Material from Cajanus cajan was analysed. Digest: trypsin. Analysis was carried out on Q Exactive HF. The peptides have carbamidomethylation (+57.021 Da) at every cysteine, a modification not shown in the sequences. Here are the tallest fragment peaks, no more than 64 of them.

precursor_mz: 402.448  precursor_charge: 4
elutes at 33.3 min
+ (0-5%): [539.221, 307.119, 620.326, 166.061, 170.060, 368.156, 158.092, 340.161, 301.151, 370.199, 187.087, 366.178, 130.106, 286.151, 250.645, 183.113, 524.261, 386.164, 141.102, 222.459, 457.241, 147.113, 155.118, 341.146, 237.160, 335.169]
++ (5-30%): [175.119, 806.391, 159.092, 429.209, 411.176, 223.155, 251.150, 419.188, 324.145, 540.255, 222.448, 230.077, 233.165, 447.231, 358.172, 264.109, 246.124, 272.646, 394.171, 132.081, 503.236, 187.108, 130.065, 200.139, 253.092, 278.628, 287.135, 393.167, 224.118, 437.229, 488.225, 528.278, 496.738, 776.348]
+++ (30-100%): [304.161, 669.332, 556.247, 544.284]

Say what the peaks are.
158.092 (y1-NH3), 159.092 (imm W), 175.119 (y1), 183.113 (b2-NH3), 187.108 (internal VS), 200.139 (b2), 223.155 (internal HI-CO), 230.077 (internal GGD), 251.150 (internal HI), 253.092 (internal HD), 278.628 (y4²⁺), 286.151 (y2-H2O), 287.135 (y2-NH3), 304.161 (y2), 324.145 (internal WH), 335.169 (y5²⁺), 358.172 (internal KGGD), 366.178 (internal IHD), 393.167 (internal SWH-H2O), 411.176 (internal SWH), 419.188 (y3), 429.209 (b5), 437.229 (internal WHI), 488.225 (y7-NH3²⁺), 496.738 (y7²⁺), 503.236 (internal HIHD), 524.261 (internal SWHI), 528.278 (b6), 539.221 (y4-NH3), 540.255 (y8²⁺), 556.247 (y4), 669.332 (y5), 806.391 (y6)

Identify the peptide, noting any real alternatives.
AKGGDVSWHIHDER [99%]

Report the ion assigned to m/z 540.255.
That's y8²⁺ at m/z 540.255, in other words the last 8 residues (SWHIHDER), charge 2+.

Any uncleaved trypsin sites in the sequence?
n = 1; after K2.

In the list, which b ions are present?
b2, b5 and b6.